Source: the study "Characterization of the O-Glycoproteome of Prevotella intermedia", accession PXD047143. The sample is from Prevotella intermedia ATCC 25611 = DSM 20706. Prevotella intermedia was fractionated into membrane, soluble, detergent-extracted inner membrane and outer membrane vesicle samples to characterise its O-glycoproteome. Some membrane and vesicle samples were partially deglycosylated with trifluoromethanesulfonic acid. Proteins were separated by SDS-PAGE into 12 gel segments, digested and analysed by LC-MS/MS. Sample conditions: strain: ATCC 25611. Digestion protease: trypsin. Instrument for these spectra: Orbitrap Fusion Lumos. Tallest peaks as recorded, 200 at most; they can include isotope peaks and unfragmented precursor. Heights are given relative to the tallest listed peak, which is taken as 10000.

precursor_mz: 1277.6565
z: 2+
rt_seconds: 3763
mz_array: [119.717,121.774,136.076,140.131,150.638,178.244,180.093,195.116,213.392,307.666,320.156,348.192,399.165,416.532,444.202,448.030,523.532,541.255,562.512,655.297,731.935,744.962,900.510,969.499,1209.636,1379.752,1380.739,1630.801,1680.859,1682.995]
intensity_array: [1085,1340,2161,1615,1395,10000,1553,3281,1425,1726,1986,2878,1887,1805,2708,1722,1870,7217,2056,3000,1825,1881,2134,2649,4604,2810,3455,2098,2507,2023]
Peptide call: SIFALDNLWDGLGALTVLNPHC[Carbamidomethyl]K (highly likely, 90%)
Mods: carbamidomethylation on C22
Theoretical neutral mass: 2553.3050 Da
Precursor error: -2.6 ppm
Backbone bonds with an ion: 7 of 22
Residues the ladder does not order: S1-F3, A4-L8, W9-D10, G11-L12, G13-L18, H21-K23
Peak identities: {"541.255": "y4", "1209.636": "y11", "655.297": "y5", "348.192": "b3", "1379.752": "y13", "444.202": "y3", "1680.859": "y15"}